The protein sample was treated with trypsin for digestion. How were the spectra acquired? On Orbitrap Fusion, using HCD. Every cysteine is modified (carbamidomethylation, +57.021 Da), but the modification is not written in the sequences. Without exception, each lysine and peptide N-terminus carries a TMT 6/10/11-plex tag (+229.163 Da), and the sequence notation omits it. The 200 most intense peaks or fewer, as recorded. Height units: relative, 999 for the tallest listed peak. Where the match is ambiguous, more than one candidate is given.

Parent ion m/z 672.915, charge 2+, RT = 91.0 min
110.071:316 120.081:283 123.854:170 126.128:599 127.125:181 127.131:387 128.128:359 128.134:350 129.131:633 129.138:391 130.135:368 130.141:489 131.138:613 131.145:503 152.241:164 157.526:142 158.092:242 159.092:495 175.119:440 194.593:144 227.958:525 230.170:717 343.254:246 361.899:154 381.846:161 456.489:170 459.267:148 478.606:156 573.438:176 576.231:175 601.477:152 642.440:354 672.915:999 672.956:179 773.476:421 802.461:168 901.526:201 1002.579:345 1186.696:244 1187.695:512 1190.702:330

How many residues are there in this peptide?
It has 11 residues.

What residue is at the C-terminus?
Arginine, written R.

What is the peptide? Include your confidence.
{"LTVVMLLGGGR": "99%"}

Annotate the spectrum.
126.13: tag reporter, 127.13: tag reporter, 127.13: tag reporter, 128.13: tag reporter, 128.13: tag reporter, 129.13: tag reporter, 129.14: tag reporter, 130.14: tag reporter, 130.14: tag reporter, 131.14: tag reporter, 131.15: tag reporter, 158.09: y(1)-NH3, 175.12: y(1), 230.17: cleaved tag, 343.25: b(1), 459.27: y(5), 642.44: b(4), 672.92: p^2+, 773.48: b(5), 802.46: y(8), 901.53: y(9), 1002.58: y(10)

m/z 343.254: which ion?
At m/z 343.254 the ion is b(1), which denotes the first residue (L), charge 1+.